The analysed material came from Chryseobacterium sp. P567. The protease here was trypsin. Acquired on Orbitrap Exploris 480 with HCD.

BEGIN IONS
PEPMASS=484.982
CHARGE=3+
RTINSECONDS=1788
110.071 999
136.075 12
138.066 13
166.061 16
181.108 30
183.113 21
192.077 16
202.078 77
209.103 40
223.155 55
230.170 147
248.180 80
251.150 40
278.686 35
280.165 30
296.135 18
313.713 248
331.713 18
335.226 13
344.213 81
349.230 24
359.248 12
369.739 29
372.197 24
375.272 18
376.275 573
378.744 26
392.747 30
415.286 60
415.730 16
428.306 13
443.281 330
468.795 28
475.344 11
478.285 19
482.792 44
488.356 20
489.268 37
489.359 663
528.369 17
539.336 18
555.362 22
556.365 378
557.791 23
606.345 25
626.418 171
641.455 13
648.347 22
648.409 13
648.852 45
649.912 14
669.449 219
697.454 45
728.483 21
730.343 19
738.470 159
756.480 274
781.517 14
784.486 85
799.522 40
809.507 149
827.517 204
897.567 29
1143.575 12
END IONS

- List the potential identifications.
  (+229.16)-NVLLSAHLK(+229.16) (prob. 99%)

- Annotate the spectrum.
  * 110.07 = imm H
* 489.36 = y2
* 376.28 = y1
* 556.37 = b3
* 443.28 = b2
* 756.48 = b5
* 313.71 = y3++
* 669.45 = b4
* 827.52 = b6
* 626.42 = y3
* 738.47 = b5-H2O
* 809.51 = b6-H2O
* 230.17 = tag ion
* 784.49 = y5
* 344.21 = b1
* 415.29 = a2
* 223.16 = int. HL-CO
* 697.45 = y4
* 482.79 = b7++
* 209.10 = int. AH
* 251.15 = int. HL
* 799.52 = a6
* 392.75 = y5++
* 181.11 = int. AH-CO
* 897.57 = y6
* 349.23 = y4++
* 555.36 = y8++
* 728.48 = a5
* 296.14 = int. SAH
* 539.34 = b8++
* 528.37 = a3
* 641.46 = a4
* 359.25 = y1-NH3

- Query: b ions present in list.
  b1, b2, b3, b4, b5, b6, b7 and b8.

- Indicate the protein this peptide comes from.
  Isocitrate dehydrogenase [NADP] (EG352_06005, A0AAD1DVL9, Chryseobacterium indologenes), residues 248 to 256; the same sequence is also encoded elsewhere (other genes: 5).